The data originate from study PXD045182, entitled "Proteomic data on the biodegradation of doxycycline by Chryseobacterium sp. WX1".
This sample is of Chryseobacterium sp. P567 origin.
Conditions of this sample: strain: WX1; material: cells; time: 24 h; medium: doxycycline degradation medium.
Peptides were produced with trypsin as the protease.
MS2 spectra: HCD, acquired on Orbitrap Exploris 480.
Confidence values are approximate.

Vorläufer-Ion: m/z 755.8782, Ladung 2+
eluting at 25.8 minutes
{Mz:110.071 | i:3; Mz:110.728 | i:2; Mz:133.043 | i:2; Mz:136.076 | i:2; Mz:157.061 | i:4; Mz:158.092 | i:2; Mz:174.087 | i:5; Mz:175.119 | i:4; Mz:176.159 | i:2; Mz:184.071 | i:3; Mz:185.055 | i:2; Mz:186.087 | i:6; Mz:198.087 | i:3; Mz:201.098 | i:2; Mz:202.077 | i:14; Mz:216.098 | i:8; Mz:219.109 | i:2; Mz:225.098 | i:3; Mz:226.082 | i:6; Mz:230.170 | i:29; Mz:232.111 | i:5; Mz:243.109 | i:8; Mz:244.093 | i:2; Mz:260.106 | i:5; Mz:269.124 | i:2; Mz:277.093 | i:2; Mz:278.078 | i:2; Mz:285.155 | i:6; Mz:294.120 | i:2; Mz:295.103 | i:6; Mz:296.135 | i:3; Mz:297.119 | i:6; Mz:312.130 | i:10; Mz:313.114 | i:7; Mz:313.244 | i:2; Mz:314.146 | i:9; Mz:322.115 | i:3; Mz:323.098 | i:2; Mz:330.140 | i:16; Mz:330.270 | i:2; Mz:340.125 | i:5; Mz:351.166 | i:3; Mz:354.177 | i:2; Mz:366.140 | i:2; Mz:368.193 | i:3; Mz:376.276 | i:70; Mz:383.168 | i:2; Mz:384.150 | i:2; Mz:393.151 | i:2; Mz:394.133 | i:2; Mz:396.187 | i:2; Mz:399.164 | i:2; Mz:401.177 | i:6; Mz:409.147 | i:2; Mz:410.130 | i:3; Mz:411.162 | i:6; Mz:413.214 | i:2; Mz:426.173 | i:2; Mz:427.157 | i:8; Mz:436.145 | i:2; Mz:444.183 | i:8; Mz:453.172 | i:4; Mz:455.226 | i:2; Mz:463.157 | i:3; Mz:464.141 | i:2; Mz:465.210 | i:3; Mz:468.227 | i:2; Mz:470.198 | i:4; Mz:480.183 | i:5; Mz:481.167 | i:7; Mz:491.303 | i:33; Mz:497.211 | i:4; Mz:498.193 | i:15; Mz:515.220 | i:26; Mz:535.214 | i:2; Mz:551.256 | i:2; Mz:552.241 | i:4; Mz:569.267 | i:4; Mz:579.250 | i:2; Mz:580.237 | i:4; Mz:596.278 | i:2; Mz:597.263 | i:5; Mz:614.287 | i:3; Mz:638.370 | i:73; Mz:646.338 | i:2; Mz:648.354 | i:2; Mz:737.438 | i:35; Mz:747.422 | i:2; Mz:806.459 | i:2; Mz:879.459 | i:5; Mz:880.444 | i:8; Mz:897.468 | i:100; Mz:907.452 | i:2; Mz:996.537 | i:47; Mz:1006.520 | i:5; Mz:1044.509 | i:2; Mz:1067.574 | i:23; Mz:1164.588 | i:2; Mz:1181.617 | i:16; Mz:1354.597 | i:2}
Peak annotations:
m/z 376.28: y1
m/z 491.30: y2
m/z 638.37: y3
m/z 737.44: y4
m/z 897.47: y5
m/z 996.54: y6
m/z 1067.57: y7
m/z 1181.62: y8
m/z 330.14: b3
m/z 444.18: b4
m/z 515.22: b5
m/z 614.29: b6
m/z 879.46: y5-H2O
m/z 880.44: y5-NH3
m/z 1164.59: y8-NH3
m/z 646.34: y9-H2O 2+
m/z 184.07: b2-H2O
m/z 185.06: b2-NH3
m/z 312.13: b3-H2O
m/z 313.11: b3-NH3
m/z 426.17: b4-H2O
m/z 427.16: b4-NH3
m/z 497.21: b5-H2O
m/z 498.19: b5-NH3
m/z 596.28: b6-H2O
m/z 597.26: b6-NH3
m/z 174.09: a2
m/z 158.09: int. NA-CO
m/z 186.09: int. NA
m/z 198.09: int. SQ-H2O
m/z 216.10: int. SQ
m/z 232.11: int. VC[Carbamidomethyl]-CO
m/z 243.11: int. QN
m/z 260.11: int. VC[Carbamidomethyl]
m/z 285.16: int. NAV
m/z 314.15: int. QNA
m/z 401.18: int. SQNA
m/z 413.21: int. QNAV
m/z 133.04: imm(C(cam))
m/z 230.17: whole tag
Leading candidate: NSQNAVC[Carbamidomethyl]VFDK[TMT6plex]
Conf.: high, 99%
Elemental formula: C61[13C]4H104N17[15N]O21S; Calculated mass: 1509.7449 Da; Explained intensity: 77%; Measured neutral mass: 1509.742 Da; Order not shown by the fragments: N1-Q3